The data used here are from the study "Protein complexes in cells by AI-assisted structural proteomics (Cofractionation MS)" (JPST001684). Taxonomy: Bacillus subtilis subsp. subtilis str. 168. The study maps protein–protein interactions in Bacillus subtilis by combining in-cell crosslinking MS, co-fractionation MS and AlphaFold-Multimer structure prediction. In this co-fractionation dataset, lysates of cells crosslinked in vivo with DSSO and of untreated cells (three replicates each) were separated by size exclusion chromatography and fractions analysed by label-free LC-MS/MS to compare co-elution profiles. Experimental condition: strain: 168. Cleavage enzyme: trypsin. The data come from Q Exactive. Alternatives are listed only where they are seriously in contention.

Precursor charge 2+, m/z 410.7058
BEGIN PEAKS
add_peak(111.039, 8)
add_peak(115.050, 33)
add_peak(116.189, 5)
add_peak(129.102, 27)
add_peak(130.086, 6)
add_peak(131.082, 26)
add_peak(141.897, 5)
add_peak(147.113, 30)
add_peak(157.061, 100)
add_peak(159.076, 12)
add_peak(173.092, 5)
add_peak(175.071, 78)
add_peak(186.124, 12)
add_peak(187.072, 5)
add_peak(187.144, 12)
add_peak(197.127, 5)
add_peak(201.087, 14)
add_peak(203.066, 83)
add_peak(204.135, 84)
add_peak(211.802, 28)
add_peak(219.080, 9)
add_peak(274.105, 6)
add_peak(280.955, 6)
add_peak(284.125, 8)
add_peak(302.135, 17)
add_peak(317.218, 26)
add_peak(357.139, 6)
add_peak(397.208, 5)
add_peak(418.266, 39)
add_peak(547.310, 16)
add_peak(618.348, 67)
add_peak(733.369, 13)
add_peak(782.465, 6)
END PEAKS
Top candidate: SDAETIGK (confidence 99%)
Molecular formula: C33H57N9O15; Monoisotopic mass: 819.3974 Da; Bonds covered: 7 of 7; Measured neutral mass: 819.397 Da; Order not fixed by the main ion series: none
Identified fragments: 129.102 = y1-18 | 130.086 = y1-17 | 147.113 = y1 | 159.076 = DA-28 internal | 173.092 = AE-28 internal | 175.071 = a2 | 186.124 = y2-18 | 187.072 = DA internal | 201.087 = AE internal | 203.066 = b2 | 204.135 = y2 | 274.105 = b3 | 284.125 = AET-18 internal | 302.135 = AET internal | 317.218 = y3 | 418.266 = y4 | 547.310 = y5 | 618.348 = y6 | 733.369 = y7